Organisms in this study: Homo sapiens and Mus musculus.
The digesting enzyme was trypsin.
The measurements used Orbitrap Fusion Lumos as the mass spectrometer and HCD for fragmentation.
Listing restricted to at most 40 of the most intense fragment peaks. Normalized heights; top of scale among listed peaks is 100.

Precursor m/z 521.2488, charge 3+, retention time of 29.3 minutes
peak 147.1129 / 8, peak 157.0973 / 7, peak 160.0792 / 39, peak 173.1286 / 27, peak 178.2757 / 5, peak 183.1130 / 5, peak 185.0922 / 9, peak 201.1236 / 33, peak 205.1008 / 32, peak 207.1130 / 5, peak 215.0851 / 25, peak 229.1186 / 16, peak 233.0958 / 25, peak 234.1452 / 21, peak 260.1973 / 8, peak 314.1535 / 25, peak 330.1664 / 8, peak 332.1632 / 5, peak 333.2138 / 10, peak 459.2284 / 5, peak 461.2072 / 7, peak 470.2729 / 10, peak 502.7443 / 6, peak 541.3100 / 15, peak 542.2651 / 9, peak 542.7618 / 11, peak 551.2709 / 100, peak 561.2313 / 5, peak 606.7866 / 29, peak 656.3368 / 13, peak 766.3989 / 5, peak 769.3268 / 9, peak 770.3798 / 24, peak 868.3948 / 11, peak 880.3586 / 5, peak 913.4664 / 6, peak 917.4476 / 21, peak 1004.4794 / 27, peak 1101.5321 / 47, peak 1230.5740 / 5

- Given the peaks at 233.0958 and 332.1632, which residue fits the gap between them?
  Observed 99.0674, residue mass 99.0684, matched to valine (V).

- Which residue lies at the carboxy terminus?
  K, lysine.

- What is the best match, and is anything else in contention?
  MTVEPSFNDAHVSK (0.99)

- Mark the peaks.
  - 147.1129: y1
- 157.0973: internal-PS-CO
- 173.1286: internal-TV-CO
- 183.1130: internal-TV-H2O
- 185.0922: internal-PS
- 201.1236: internal-TV
- 205.1008: a2
- 215.0851: b2-H2O
- 229.1186: internal-VE
- 233.0958: b2
- 234.1452: y2
- 314.1535: b3-H2O
- 330.1664: internal-TVE
- 332.1632: b3
- 333.2138: y3
- 459.2284: y8 2+
- 461.2072: b4
- 470.2729: y4
- 502.7443: y9 2+
- 541.3100: y5
- 542.2651: y10-H2O 2+
- 542.7618: y10-NH3 2+
- 551.2709: y10 2+
- 561.2313: internal-PSFND
- 606.7866: y11-H2O 2+
- 656.3368: y6
- 770.3798: y7
- 917.4476: y8
- 1004.4794: y9
- 1101.5321: y10
- 1230.5740: y11

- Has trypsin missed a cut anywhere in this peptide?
  No.

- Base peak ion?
  The peak at m/z 551.2709 comes from y10 2+, that is, the last 10 residues (PSFNDAHVSK), charge 2+.

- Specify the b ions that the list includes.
  b2, b3 and b4.